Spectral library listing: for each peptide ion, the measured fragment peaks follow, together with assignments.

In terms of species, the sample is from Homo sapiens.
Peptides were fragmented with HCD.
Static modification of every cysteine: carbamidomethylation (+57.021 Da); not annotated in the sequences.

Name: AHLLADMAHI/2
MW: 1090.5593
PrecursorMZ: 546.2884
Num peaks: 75
83.061 2
84.045 5
84.082 11
86.097 31 Imm-L/I
101.072 4
102.056 4
104.053 2 Imm-M
110.072 95 Imm-H
120.081 7
129.103 18
130.065 2
130.087 5
136.076 7
136.087 8
138.066 4
143.119 1
145.061 2
145.097 2
147.113 5
156.077 5
157.098 3
159.092 2
164.082 4
166.061 16
173.056 2
173.093 3
175.120 5
178.134 2
181.108 24 a2
183.113 2
192.077 26
199.181 2 LL-28 internal
200.103 2
201.124 4
209.103 100 b2
223.155 10
226.155 2
227.176 2 LL internal
229.118 3
244.166 6
251.150 11 y2-18
269.161 43 y2
272.171 3
288.204 2
300.154 3 LAD internal
304.178 4 b3-18
318.112 3 ADM internal
322.187 30 b3
340.144 3 MAH internal
340.199 8 y3
346.223 2
389.148 2 ADMA internal
413.238 2 LLAD internal
431.193 2
435.272 3 b4
471.236 3 y4
492.820 2
498.209 3
502.233 3
506.305 2 b5
510.763 1 y9^2
525.756 2
526.204 4
594.279 2
611.304 3
621.342 3 b6
639.290 6 y6-18
655.320 2
657.301 6 y6
710.324 2
724.376 3
752.377 9 b7
770.387 7 y7
823.407 3 b8
883.473 5 y8
Estimated confidence: high

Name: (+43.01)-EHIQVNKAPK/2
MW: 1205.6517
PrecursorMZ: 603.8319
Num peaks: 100
84.081 27 Imm-K-17
86.097 10 Imm-L/I
101.108 6 Imm-K
102.055 2 Imm-E
110.072 55 Imm-H
129.102 48 y1-18
130.086 8 y1-17
136.075 2
141.102 3 AP-28 internal
147.113 26 y1
155.118 4
156.076 2
166.061 2
169.097 3 AP internal
175.119 5
200.139 3 KA internal
209.128 3
221.103 6
223.155 12 HI-28 internal
226.119 8
226.155 26 y2-18
227.139 2 y2-17
228.134 4 QV internal
239.114 8
242.149 5 IQ internal
243.145 9 NK internal
244.165 100 y2
249.098 21
251.150 9 HI internal
265.093 2
267.108 35
282.119 3 a2
292.103 3 b2-18
293.087 10
296.172 4
310.114 75 b2
314.182 5 NKA internal
315.202 16 y3
342.177 3 QVN internal
342.211 3 VNK internal
361.199 4
362.179 4
379.209 3 HIQ internal
380.192 10
387.224 3
395.196 4
395.250 3
396.232 3
406.175 3
413.249 5 VNKA internal
423.197 20 b3
440.226 3
443.296 3 y4
452.261 3
453.249 3
455.260 2 IQVN internal
470.272 4 QVNK internal
473.248 4 b8-18^2
482.758 2
490.242 4
491.763 2
505.291 4
506.278 4
508.251 4
517.809 15 y9^2
523.302 10
524.285 13
534.230 4 b4-17
541.309 9
551.256 19 b4
557.340 6 y5
573.331 5
574.323 3
582.331 7
583.353 3
595.324 3 precursor-17^2
595.818 2
607.322 4
622.334 2 a5
633.305 3
636.384 6
637.379 4
650.325 9 b5
654.392 10
656.409 8 y6
764.363 4 b6
766.465 3
767.444 6 y7-17
773.440 4
784.466 17 y7
791.460 3
875.434 2 b7-17
884.462 2
892.461 3 b7
897.549 14 y8
902.483 7
920.488 3
928.466 3
945.488 7 b8-18
963.503 2 b8
Estimated confidence: high